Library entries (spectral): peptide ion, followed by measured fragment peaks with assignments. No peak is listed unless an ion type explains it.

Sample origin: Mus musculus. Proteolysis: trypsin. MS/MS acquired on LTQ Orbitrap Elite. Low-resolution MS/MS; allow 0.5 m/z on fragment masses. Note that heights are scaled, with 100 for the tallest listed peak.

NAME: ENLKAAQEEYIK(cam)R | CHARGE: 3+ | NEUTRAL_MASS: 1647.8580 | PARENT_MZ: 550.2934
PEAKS
peak 175.25 I=12 <y1>
peak 318.72 I=37 <y4^2>
peak 360.28 I=45 <y2>
peak 361.29 I=14 <y2 13C>
peak 433.90 I=27 <b8-H2O^2>
peak 447.77 I=18 <y6^2>
peak 467.31 I=17 <b4-H2O>
peak 473.39 I=81 <y3>
peak 474.55 I=29 <y3 13C>
peak 507.36 I=62 <b9^2 or y12^3>
peak 583.05 I=57 <y9^2>
peak 609.39 I=29 <b6-H2O>
peak 610.43 I=14 <b6-H2O 13C>
peak 636.43 I=100 <y4>
peak 637.61 I=41 <y4 13C>
peak 647.15 I=56 <y10^2>
peak 703.67 I=78 <y11^2>
peak 755.53 I=38 <b7>
peak 765.40 I=38 <y5>
peak 884.57 I=19 <b8>
peak 894.52 I=16 <y6>
peak 995.52 I=38 <b9-H2O>
peak 996.45 I=15 <b9-H2O 13C>
//
Chance of being right: 90%

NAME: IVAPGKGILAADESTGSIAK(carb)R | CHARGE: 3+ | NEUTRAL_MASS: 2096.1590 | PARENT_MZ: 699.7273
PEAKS
peak 417.23 I=54 <y3>
peak 512.31 I=14 <y4-H2O>
peak 530.40 I=15 <y4>
peak 617.31 I=55 <y5>
peak 662.26 I=30 <y20^3 or b14^2>
peak 674.35 I=100 <y6>
peak 675.43 I=43 <y6 13C>
peak 775.52 I=37 <y7 or b17-H2O^2>
peak 840.87 I=32 <b18^2>
peak 862.47 I=25 <y8>
peak 876.44 I=16 <b19^2>
peak 907.72 I=60 <y18^2>
//
Chance of being right: 90%